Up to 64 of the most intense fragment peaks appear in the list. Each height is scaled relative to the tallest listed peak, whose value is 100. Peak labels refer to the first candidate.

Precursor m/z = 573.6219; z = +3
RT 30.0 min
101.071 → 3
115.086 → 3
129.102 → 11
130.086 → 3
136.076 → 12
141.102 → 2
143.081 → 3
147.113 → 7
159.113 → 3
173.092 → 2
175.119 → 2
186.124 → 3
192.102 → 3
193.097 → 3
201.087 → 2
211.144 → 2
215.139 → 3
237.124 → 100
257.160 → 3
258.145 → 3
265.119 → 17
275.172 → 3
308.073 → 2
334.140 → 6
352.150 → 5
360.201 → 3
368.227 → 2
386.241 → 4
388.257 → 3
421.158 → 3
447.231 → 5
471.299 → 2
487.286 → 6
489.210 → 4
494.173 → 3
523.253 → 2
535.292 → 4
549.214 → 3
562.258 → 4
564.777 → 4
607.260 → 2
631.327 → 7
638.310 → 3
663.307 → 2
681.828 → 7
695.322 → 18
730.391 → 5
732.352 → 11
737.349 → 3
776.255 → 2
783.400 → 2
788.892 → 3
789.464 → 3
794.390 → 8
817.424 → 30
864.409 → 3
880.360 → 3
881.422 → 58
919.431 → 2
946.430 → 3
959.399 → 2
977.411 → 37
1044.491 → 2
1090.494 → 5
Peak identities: 977.411 y10, 732.352 y15^2, 681.828 y14^2, 447.231 y5, 1090.494 y11, 489.210 y10^2, 386.241 internal SGKL, 562.258 y6, 788.892 y16^2, 880.360 y9, 143.081 b2, 360.201 y4, 638.310 y13^2, 115.086 a2, 175.119 y1, 663.307 y7, 959.399 y10-H2O
Peptide: AALTSGKLPGC(cam)TDSGAGR - 99%
Modifications: carbamidomethylation on C11 | Backbone bonds with an ion: 12 of 17 | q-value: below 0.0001 | Source protein: Transport protein Sec24, putative (TGME49_277000, A0A125YZT1) | Neutral mass: 1717.844 Da
Apparently also in the isolation window: TYSVC(cam)M(ox)LQK, charge 2, m/z 573.27; its peaks: 147.113 y1, 265.119 b2, 275.172 y2, 352.150 b3, 388.257 y3, 535.292 y4, 695.322 y5, 794.390 y6, 881.422 y7, 1044.491 y8

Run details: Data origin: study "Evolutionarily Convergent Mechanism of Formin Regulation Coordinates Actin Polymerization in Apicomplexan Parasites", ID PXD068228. Sample organism: Toxoplasma gondii ME49. Experimental condition: strain: ME49; extract: in-gel tryptic digest. enzyme=trypsin. These spectra were measured on Orbitrap Eclipse.